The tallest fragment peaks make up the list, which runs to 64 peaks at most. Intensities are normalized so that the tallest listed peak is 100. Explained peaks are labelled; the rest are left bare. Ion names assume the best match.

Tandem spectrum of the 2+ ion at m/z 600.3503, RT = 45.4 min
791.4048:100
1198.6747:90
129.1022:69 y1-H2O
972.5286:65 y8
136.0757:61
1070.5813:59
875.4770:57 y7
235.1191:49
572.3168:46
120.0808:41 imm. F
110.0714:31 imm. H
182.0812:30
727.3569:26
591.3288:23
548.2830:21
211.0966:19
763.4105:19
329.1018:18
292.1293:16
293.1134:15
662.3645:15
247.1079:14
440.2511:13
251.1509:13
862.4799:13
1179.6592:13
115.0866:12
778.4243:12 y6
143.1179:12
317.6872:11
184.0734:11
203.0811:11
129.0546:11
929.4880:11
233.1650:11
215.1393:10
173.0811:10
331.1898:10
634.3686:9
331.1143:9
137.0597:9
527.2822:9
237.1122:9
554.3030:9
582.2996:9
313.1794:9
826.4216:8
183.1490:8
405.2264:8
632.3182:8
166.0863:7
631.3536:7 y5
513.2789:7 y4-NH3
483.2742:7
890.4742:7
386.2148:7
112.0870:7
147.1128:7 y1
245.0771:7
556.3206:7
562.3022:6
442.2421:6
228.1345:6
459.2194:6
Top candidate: KVPPFTFHVK [99%]
PTMs: none; Bond coverage: 5 of 9; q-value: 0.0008; Order taken from the database: K1-V2, T6-V9

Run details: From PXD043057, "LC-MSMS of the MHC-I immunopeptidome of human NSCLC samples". Material from Homo sapiens was analysed. There was no protease digestion in this experiment. The instrument used was orbitrap.